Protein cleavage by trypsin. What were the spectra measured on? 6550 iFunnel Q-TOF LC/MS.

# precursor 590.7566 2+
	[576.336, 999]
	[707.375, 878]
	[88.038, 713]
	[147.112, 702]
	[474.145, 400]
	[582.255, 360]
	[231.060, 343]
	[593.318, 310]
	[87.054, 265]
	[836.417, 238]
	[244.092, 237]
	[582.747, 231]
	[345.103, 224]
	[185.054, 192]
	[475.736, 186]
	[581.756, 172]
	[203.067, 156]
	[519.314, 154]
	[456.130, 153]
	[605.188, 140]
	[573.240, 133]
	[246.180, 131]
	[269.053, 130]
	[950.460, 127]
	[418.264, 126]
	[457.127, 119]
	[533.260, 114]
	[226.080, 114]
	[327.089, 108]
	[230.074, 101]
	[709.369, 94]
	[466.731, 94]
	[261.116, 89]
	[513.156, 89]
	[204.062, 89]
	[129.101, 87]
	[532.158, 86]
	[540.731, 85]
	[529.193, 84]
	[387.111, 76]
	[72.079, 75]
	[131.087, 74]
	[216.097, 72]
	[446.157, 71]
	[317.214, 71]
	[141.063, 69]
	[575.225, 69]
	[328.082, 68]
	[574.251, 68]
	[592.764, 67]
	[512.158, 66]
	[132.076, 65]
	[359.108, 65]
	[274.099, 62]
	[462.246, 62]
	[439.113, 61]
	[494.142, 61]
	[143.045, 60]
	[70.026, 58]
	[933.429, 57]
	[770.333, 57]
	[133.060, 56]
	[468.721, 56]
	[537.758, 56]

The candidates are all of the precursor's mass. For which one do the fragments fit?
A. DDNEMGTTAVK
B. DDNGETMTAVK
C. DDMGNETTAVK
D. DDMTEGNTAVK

A (DDNEMGTTAVK).

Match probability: 0.99
Annotated peaks: {"72.079": "imm. V", "87.054": "imm. N", "88.038": "a1", "129.101": "y1-H2O", "147.112": "y1", "203.067": "a2", "216.097": "NE-CO internal", "226.080": "NE-H2O internal", "231.060": "b2", "244.092": "NE internal", "246.180": "y2", "317.214": "y3", "327.089": "b3-H2O", "328.082": "b3-NH3", "345.103": "b3", "418.264": "y4", "456.130": "b4-H2O", "457.127": "b4-NH3", "466.731": "y9-H2O^2+", "474.145": "b4", "475.736": "y9^2+", "519.314": "y5", "576.336": "y6", "581.756": "parent-H2O^2+", "582.255": "parent-NH3^2+", "605.188": "b5", "707.375": "y7", "836.417": "y8", "933.429": "y9-NH3", "950.460": "y9"}